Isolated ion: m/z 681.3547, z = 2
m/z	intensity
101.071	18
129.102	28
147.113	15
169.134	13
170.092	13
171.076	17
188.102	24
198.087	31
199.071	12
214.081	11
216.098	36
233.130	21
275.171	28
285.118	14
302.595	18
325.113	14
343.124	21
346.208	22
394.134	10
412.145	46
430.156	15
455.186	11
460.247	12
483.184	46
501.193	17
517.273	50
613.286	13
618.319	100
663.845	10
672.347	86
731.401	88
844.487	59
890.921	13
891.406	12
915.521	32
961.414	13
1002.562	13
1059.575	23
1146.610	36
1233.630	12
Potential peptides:
  QSSGSALLTGNAGAK 99%
Elemental formula: C55H96N18O22 | Calculated mass: 1360.6947 Da | Error: +0.1 ppm | Share of listed intensity explained: 75% | Protein: Nephrocystin 3-like N-terminal domain-containing protein (ASPBRDRAFT_162737, A0A1L9U5M6) | Neutral mass: 1360.695 Da | Order not shown by the fragments: G13-A14
Peak annotations: {"101.071": "a1", "129.102": "y1-H2O", "147.113": "y1", "188.102": "a2", "198.087": "b2-H2O", "199.071": "b2-NH3", "216.098": "b2", "275.171": "y3", "285.118": "b3-H2O", "343.124": "b4-NH3", "346.208": "y4", "430.156": "b5-NH3", "460.247": "y5", "501.193": "b6-NH3", "517.273": "y6", "613.286": "b7-H2O", "618.319": "y7", "672.347": "prec-H2O++", "731.401": "y8", "844.487": "y9", "915.521": "y10", "1002.562": "y11", "1059.575": "y12", "1146.610": "y13", "1233.630": "y14"}

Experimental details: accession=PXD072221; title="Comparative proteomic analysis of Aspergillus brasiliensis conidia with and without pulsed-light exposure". organism=Aspergillus brasiliensis CBS 101740. Conditions of this sample: strain: CBS 101740; material: conidia; treatment: untreated control; dose: 0 J/cm2. Digestion: trypsin. Measured on Q Exactive HF.